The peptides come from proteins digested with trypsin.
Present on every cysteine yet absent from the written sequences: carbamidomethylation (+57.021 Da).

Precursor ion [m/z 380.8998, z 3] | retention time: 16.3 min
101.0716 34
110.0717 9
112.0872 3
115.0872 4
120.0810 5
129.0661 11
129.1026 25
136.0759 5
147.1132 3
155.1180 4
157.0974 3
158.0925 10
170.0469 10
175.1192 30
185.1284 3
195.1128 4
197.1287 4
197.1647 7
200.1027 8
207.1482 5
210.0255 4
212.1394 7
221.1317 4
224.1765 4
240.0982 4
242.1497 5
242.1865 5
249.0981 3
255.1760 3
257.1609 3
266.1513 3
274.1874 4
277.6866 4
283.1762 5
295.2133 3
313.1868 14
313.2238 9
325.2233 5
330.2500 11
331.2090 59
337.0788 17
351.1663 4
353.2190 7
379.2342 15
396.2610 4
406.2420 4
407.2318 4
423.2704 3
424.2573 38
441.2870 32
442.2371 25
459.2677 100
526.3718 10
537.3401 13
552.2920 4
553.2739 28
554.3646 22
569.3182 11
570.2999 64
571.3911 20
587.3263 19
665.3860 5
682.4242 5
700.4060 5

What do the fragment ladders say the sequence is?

The precursor sits at m/z 380.8998 with charge 3+, so the neutral mass is 1139.678 Da.

y ions read from the C-terminal end; the starting point is water plus a proton (19.018):
y1 175.1192: +156.1014 = R
y2 274.1874: +99.0682 = V
y3 331.2090: +57.0216 = G
y4 459.2677: +128.0587 = Q
y5 587.3263: +128.0586 = Q
y6 700.4060: +113.0797 = L/I
Gap between the last y ion and the whole peptide (MH+): 440.28 = a gap that this step does not resolve

b series from the N-terminal end, starting value H+ (1.007):
b2 242.1865: +241.1792 = a gap consistent with K + L/I
b3 313.2238: +71.0373 = A
b4 441.2870: +128.0632 = Q
b5 554.3646: +113.0776 = L/I
b6 682.4242: +128.0596 = Q

What the steps support is [241.1792 Da]AQLQQGVR; they leave the rest open. Each L may be isoleucine.

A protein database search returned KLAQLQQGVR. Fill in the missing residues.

241.1792: KL, 241.179 by calculation
The whole peptide comes to 1139.677 Da, against 1139.678 measured.

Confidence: secure
Peak labels: 101.0716 Q immonium, 112.0872 R-NH3 immonium, 129.1026 internal GV-CO, 157.0974 internal GV, 158.0925 y1-NH3+, 175.1192 y1+, 185.1284 internal LA, 200.1027 internal AQ, 212.1394 b4-H2O++, 224.1765 b2-H2O+, 242.1497 internal QL, 242.1865 b2+, 257.1609 y2-NH3+, 274.1874 y2+, 277.6866 b5++, 295.2133 b3-H2O+, 313.1868 internal LAQ, 313.2238 b3+, 331.2090 y3+, 423.2704 b4-H2O+, 424.2573 b4-NH3+, 441.2870 b4+, 442.2371 y4-NH3+, 459.2677 y4+, 526.3718 a5+, 537.3401 b5-NH3+, 554.3646 b5+, 570.2999 y5-NH3+, 587.3263 y5+, 682.4242 b6+, 700.4060 y6+